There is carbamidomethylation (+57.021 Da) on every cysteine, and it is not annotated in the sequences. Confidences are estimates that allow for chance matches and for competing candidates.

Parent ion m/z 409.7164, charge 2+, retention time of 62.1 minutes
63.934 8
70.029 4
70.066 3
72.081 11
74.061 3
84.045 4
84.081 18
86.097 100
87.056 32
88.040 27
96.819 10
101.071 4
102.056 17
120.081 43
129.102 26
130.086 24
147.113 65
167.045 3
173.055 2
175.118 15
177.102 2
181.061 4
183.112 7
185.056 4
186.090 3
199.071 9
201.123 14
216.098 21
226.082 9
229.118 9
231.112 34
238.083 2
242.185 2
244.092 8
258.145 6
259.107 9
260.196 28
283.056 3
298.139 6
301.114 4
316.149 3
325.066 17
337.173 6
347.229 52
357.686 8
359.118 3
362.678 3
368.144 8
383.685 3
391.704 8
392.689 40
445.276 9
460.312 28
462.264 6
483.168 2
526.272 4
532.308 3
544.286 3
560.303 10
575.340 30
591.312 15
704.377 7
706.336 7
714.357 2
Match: NEDISLK (prob. 99%)
Modified residues: none
Monoisotopic mass: 817.4181 Da
Precursor mass error: +0.1 ppm
Intensity explained: 61%
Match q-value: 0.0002
Residues the ladder does not order: none
Labelled peaks: 147.113 -> y1, 260.196 -> y2, 347.229 -> y3, 460.312 -> y4, 575.340 -> y5, 704.377 -> y6, 244.092 -> b2, 359.118 -> b3, 129.102 -> y1-18, 130.086 -> y1-17, 242.185 -> y2-18, 226.082 -> b2-18, 87.056 -> a1, 216.098 -> a2, 183.112 -> internal-IS-18, 201.123 -> internal-IS, 229.118 -> internal-DI, 298.139 -> internal-DIS-18, 316.149 -> internal-DIS, 84.045 -> E-18 immonium, 84.081 -> K-17 immonium, 86.097 -> L/I immonium, 88.040 -> D immonium, 102.056 -> E immonium

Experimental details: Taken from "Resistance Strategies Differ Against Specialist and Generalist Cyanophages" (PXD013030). Recorded for this sample: organism: Synechococcus; treatment: uninfected. Protease for the digest: trypsin. For these measurements the instrument was Q Exactive and fragmentation was done by HCD.